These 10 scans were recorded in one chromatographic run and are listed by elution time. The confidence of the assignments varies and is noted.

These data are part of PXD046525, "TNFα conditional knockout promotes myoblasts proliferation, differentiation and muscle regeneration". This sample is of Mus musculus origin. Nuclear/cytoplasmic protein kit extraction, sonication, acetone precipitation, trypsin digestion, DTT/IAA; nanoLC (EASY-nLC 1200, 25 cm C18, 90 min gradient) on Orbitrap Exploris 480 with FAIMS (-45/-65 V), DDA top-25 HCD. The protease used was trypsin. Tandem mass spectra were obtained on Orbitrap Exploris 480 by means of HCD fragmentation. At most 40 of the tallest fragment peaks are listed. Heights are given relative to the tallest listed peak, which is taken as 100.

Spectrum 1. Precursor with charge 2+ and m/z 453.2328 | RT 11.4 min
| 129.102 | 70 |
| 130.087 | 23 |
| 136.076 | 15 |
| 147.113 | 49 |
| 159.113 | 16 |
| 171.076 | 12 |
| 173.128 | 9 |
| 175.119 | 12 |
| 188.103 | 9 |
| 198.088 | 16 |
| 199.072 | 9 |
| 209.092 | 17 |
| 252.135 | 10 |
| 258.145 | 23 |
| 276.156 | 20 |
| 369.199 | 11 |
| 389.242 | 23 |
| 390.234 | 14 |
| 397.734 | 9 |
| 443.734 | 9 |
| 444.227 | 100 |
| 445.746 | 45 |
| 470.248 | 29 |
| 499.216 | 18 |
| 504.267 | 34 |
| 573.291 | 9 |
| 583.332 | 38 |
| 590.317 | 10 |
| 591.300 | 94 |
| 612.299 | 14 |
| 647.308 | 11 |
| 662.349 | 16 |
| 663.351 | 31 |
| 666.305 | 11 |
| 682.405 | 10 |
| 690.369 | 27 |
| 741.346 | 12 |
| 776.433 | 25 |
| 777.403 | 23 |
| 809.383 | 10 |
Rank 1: QSVSN[Deamidated]LEK, 0.99
Calculated mass: 904.4502 Da
Precursor mass error: +1.0 ppm
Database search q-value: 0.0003
Peaks accounted for: 147.113 = y1; 276.156 = y2; 389.242 = y3; 504.267 = y4; 591.300 = y5; 690.369 = y6; 777.403 = y7; 129.102 = y1-H2O; 130.087 = y1-NH3; 258.145 = y2-H2O; 573.291 = y5-H2O; 198.088 = b2-H2O; 199.072 = b2-NH3; 499.216 = b5-H2O; 612.299 = b6-H2O; 741.346 = b7-H2O; 188.103 = a2; 444.227 = precursor-H2O 2+

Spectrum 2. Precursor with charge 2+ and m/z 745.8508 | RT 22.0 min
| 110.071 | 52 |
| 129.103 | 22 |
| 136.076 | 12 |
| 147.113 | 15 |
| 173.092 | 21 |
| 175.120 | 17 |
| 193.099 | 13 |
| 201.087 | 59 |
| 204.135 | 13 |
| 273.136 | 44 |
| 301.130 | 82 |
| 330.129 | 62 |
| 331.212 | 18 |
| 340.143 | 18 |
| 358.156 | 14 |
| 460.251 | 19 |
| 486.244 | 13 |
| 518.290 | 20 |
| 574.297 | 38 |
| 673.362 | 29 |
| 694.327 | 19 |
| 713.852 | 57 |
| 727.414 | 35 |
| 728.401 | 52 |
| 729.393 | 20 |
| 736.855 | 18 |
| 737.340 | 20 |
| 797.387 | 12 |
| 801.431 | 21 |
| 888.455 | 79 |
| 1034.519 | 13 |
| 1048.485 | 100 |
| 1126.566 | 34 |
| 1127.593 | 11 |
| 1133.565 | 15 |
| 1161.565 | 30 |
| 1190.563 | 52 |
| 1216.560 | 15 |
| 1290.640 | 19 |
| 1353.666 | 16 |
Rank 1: none found

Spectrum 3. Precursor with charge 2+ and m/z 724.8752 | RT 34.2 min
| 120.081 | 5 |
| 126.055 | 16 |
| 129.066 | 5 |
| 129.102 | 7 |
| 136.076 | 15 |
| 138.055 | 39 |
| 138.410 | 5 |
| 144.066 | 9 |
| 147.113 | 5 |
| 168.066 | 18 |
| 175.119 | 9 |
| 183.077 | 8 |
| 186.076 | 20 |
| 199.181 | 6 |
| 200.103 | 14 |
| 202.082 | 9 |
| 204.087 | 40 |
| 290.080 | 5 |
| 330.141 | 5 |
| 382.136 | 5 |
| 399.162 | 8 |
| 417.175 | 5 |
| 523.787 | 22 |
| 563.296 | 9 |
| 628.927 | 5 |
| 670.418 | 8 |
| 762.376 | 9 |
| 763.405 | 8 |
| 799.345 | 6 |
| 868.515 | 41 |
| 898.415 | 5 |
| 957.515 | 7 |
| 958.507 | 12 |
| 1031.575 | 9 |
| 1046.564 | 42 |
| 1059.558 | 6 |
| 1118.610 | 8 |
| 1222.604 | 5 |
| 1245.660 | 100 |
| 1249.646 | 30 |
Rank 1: SNQSYPTPVVVEK at M+1, 0.99
Calculated mass: 1446.7355 Da
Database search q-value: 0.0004
Peaks accounted for: 147.113 = y1; 670.418 = y6; 868.515 = y8; 1031.575 = y9; 1118.610 = y10; 202.082 = b2; 330.141 = b3; 417.175 = b4; 129.102 = y1-H2O; 399.162 = b4-H2O; 136.076 = Imm-Y

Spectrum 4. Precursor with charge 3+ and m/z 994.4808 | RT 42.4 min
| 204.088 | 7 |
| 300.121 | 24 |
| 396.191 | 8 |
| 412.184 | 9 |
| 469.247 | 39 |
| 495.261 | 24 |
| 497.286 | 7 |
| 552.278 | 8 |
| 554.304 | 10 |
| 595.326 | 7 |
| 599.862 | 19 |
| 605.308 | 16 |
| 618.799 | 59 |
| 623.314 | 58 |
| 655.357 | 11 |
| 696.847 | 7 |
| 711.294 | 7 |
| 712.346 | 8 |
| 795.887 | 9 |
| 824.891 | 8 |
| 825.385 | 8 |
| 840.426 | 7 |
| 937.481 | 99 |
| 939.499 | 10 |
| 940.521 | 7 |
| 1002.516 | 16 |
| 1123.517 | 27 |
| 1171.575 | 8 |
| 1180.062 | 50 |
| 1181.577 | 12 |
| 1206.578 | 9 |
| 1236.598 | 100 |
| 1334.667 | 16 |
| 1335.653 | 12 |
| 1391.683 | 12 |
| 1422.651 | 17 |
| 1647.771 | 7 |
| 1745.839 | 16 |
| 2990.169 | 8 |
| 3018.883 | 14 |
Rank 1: GPP[Oxidation]GAVGAPGPQGFQGPAGEP[Oxidation]GEPGQTGPAGPR, 0.35
Peaks accounted for: 497.286 = y5; 554.304 = y6; 655.357 = y7; 840.426 = y9; 937.481 = y10; 469.247 = y10 2+; 1236.598 = y13; 618.799 = y13 2+; 1422.651 = y15; 795.887 = y17 2+; 1647.771 = y18; 1180.062 = y25 2+; 396.191 = b5; 495.261 = b6; 552.278 = b7; 623.314 = b8; 1002.516 = b12; 1206.578 = b14; 1334.667 = b15; 1391.683 = b16; 1745.839 = b20; 605.308 = b8-H2O; 300.121 = internal-GEP[Oxidation]; 412.184 = internal-EPGQ

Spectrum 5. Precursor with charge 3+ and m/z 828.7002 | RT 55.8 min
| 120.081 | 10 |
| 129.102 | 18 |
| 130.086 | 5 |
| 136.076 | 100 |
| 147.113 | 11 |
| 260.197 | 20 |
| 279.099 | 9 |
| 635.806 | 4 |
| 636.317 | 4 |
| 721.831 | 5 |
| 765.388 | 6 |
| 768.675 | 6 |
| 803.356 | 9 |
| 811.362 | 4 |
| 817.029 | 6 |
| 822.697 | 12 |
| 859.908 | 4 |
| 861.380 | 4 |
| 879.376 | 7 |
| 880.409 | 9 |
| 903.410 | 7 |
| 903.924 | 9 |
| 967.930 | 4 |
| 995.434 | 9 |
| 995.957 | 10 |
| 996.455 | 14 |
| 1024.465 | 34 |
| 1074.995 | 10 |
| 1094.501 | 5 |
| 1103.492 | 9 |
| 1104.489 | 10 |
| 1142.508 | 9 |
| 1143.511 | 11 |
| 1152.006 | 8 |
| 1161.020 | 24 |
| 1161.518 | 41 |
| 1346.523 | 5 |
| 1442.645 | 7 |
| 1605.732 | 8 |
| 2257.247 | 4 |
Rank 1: YN[Deamidated]GTGGQSIYGDKFDDENFDLK, 0.99
Calculated mass: 2483.0765 Da
Precursor mass error: +0.9 ppm
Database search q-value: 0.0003
Peaks accounted for: 147.113 = y1; 260.197 = y2; 765.388 = y6; 880.409 = y7; 995.434 = y8; 1142.508 = y9; 635.806 = y10 2+; 1442.645 = y12; 721.831 = y12 2+; 1605.732 = y13; 803.356 = y13 2+; 859.908 = y14 2+; 903.410 = y15 2+; 995.957 = y17 2+; 1024.465 = y18 2+; 1074.995 = y19 2+; 1103.492 = y20 2+; 1161.020 = y21 2+; 279.099 = b2; 879.376 = b9; 129.102 = y1-H2O; 130.086 = y1-NH3; 1094.501 = y20-H2O 2+; 1152.006 = y21-H2O 2+; 861.380 = b9-H2O; 822.697 = precursor-H2O 3+; 120.081 = Imm-F; 136.076 = Imm-Y; 996.455 = y17 2+ M+1; 1143.511 = y9 M+1; 1161.518 = y21 2+ M+1

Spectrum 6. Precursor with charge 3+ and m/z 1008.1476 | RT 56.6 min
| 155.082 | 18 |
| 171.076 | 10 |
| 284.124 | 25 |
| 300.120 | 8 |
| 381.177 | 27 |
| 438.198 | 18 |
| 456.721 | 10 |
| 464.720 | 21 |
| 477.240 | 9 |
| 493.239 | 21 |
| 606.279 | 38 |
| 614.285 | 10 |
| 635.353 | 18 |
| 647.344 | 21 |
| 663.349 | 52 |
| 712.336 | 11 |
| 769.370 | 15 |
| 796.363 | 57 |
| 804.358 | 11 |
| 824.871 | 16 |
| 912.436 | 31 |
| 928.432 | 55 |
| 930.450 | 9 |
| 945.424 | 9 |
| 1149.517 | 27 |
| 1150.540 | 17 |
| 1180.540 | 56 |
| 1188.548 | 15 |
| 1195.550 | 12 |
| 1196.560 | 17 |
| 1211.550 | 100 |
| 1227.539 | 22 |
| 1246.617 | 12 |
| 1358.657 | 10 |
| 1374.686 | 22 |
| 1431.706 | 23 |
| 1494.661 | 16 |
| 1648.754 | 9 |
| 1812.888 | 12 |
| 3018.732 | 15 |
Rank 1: GLP[Oxidation]GPPGAPGPQGFQGPPGEPGEP[Oxidation]GGSGPMGPR, 0.15 / GLPGPP[Oxidation]GAPGPQGFQGPPGEPGEP[Oxidation]GGSGPMGPR, 0.15
Localization is not certain.
Peaks accounted for for the leading candidate: 928.432 = y10; 464.720 = y10 2+; 1211.550 = y13; 606.279 = y13 2+; 1494.661 = y16; 796.363 = y17 2+; 1648.754 = y18; 824.871 = y18 2+; 1180.540 = y25 2+; 663.349 = b8; 1246.617 = b14; 1374.686 = b15; 1431.706 = b16; 635.353 = a8; 155.082 = internal-GP; 171.076 = internal-P[Oxidation]G; 284.124 = internal-PGE; 300.120 = internal-GEP[Oxidation]; 381.177 = internal-PPGE; 438.198 = internal-PGEPG; 493.239 = internal-P[Oxidation]GPPGA

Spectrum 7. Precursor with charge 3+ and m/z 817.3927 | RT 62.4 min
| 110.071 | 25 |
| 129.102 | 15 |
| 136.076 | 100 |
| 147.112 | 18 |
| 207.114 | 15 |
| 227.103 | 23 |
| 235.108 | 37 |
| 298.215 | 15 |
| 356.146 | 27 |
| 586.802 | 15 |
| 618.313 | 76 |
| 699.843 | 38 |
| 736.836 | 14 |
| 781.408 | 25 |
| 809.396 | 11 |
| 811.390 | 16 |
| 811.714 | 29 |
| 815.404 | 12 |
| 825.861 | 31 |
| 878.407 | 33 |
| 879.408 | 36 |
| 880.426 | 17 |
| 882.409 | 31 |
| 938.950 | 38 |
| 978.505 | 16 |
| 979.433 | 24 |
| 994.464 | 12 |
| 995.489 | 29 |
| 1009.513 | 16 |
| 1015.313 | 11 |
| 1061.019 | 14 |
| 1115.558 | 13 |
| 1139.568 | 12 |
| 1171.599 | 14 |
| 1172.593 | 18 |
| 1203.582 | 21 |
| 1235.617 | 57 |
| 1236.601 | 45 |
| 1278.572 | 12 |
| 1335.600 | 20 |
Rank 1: no peptide assigned

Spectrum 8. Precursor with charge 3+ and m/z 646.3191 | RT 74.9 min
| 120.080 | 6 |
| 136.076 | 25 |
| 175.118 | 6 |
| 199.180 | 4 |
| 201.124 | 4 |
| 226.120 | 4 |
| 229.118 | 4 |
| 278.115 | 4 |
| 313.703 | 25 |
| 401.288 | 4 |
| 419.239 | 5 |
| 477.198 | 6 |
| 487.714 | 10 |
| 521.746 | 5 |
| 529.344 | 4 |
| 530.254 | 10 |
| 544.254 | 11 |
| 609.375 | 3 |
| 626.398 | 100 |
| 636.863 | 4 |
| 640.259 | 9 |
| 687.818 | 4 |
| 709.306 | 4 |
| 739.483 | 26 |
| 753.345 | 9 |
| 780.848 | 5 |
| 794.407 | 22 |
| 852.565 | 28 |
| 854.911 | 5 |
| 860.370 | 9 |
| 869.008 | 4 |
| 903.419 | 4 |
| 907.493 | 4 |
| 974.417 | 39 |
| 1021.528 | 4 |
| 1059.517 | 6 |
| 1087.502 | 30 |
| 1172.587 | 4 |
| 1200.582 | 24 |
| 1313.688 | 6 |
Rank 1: PSYEYLYNLGDQYALK, 0.90
Calculated mass: 1935.9254 Da
Precursor mass error: +5.2 ppm
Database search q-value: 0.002
Termini: one end was not made by the enzyme
Peaks accounted for: 794.407 = y7; 907.493 = y8; 1021.528 = y9; 477.198 = b4; 640.259 = b5; 753.345 = b6; 136.076 = Imm-Y

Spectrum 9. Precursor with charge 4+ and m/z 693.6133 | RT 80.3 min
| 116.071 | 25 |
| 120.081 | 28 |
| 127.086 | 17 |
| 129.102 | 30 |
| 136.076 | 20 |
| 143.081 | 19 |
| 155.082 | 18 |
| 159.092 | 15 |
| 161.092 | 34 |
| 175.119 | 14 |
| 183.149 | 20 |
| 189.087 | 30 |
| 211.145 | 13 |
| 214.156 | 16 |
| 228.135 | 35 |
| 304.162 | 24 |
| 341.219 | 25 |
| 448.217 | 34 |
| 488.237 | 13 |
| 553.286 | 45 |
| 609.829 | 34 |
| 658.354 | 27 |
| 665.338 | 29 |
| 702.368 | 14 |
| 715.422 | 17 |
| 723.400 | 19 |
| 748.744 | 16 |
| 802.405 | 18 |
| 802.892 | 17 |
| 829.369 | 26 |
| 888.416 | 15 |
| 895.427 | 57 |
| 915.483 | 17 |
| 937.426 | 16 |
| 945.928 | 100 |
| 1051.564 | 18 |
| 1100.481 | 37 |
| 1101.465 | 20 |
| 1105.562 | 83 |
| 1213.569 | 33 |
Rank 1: KLNNDEN[Deamidated]VDGLLVQLPLPEHIDER, 0.35 / KLN[Deamidated]NDENVDGLLVQLPLPEHIDER, 0.25 / KLNN[Deamidated]DENVDGLLVQLPLPEHIDER, 0.25
Localization is not certain.
Peaks accounted for for the leading candidate: 175.119 = y1; 304.162 = y2; 895.427 = y7; 448.217 = y7 2+; 1105.562 = y9; 553.286 = y9 2+; 609.829 = y10 2+; 829.369 = b7; 1100.481 = b10; 1213.569 = b11; 665.338 = y11-NH3 2+; 341.219 = internal-LVQ

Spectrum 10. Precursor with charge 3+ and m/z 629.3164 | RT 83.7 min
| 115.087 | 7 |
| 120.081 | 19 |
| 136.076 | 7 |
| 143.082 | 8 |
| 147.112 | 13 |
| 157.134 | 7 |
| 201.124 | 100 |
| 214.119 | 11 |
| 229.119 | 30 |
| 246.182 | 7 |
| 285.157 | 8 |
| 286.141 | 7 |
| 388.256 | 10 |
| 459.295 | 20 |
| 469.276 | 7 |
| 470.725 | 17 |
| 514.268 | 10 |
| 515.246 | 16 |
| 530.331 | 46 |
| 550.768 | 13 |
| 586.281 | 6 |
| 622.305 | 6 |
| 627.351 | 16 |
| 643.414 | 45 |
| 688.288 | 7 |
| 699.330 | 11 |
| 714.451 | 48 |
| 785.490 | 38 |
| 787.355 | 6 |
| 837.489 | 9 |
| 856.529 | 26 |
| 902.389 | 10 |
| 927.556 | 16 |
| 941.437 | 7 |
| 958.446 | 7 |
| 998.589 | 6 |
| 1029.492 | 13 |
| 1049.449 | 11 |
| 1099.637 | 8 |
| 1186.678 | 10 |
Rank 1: LPGPVYPIFDVCWHDK, 0.90
Calculated mass: 1884.9233 Da
Precursor mass error: +2.2 ppm
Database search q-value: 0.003
Peaks accounted for: 147.112 = y1; 688.288 = y5; 787.355 = y6; 902.389 = y7; 1049.449 = y8; 627.351 = b6; 837.489 = b8; 120.081 = Imm-F; 136.076 = Imm-Y